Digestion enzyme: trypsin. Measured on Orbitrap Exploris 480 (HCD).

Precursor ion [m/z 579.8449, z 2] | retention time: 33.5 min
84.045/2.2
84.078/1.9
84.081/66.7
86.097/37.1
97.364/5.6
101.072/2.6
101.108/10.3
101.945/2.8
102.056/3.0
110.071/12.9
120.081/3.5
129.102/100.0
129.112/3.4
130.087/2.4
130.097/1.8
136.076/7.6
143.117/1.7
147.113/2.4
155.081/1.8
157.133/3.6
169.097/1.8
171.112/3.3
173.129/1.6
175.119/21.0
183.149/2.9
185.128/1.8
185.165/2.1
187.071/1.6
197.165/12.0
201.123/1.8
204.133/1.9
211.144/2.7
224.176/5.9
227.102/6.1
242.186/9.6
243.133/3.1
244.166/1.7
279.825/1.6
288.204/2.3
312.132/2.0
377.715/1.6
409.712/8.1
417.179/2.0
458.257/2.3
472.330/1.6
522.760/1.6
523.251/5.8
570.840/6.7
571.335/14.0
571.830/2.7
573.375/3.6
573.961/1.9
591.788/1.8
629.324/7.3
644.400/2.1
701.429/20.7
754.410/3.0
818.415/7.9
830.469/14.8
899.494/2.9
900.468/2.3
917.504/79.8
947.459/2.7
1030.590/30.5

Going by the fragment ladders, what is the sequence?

The uncharged mass of the precursor at m/z 579.8449 (2+) is 1157.675 Da.

Beginning at water plus a proton (19.018), read the y ions from the C-terminus:
y1 175.119: +156.101 = R
y2 288.204: +113.085 = L/I
y4 472.330: +184.126 = possibly A + L/I (order not shown)
y5 573.375: +101.045 = T
y6 644.400: +71.025 = A
y7 701.429: +57.029 = G
y8 830.469: +129.040 = E
y9 917.504: +87.035 = S
y10 1030.590: +113.086 = L/I
Spacing between the final y ion and MH+: 128.09 = K

b series, reading in from the N-terminus, initial value a proton (1.007):
b2 242.186: +241.179 = possibly K + L/I (order not shown)
b4 458.257: +216.071 = possibly D + T, or E + S (order not shown)

Combined: KLSEGAT[184.126 Da]LR. These steps give only the mass of each gap. Read L as L or I.

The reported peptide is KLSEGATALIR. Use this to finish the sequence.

AL accounts for the 184.126 gap (calc. 184.121).
Calculated mass 1157.677 Da; observed 1157.675 Da.

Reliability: 99%
Fragment annotation:
84.05 Imm-E-18
84.08 Imm-K-17
86.10 Imm-L/I
101.11 a1
102.06 Imm-E
129.11 Imm-R
157.13 internal-AL-28
173.13 internal-LS-28
175.12 y1
185.13 internal-AL
187.07 internal-EG
201.12 internal-LS
224.18 b2-18
242.19 b2
288.20 y2
458.26 b4
472.33 y4
570.84 parent-18^2+
571.34 parent-17^2+
573.38 y5
644.40 y6
701.43 y7
830.47 y8
899.49 y9-18
900.47 y9-17
917.50 y9
1030.59 y10